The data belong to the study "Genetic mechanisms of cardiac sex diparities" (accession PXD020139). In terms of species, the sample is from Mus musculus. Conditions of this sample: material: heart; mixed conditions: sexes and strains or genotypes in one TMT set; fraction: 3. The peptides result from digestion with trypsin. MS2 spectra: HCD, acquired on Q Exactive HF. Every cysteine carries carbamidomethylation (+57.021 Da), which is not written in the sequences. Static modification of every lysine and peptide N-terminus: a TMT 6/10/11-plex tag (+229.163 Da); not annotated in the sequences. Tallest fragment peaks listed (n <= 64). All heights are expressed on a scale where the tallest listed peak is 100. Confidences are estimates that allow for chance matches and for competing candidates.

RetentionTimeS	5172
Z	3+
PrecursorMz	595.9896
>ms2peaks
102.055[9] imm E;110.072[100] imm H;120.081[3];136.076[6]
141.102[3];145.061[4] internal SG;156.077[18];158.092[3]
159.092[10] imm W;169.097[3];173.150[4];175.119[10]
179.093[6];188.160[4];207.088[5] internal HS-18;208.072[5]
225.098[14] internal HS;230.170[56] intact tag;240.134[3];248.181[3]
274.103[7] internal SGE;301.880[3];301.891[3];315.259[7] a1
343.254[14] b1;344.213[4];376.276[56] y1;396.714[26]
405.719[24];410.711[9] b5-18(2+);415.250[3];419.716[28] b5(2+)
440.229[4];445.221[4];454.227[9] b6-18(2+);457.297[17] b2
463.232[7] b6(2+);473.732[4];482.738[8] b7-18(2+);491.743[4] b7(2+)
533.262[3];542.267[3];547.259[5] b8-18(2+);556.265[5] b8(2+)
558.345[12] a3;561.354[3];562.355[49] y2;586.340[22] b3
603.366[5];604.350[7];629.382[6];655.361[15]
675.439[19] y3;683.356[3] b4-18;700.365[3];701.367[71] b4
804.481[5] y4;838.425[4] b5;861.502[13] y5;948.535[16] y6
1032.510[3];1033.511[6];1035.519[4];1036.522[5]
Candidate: LNEN[Deamidated]HSGELWK (confidence 99%)
Modified residues: deamidation on N4
Theoretical neutral mass: 1784.9463 Da
Precursor mass error: +0.4 ppm
Share of listed intensity explained: 74%
Backbone bonds with an ion: 10 of 10
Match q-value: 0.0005
Taxon: Mus musculus
Observed mass: 1784.947 Da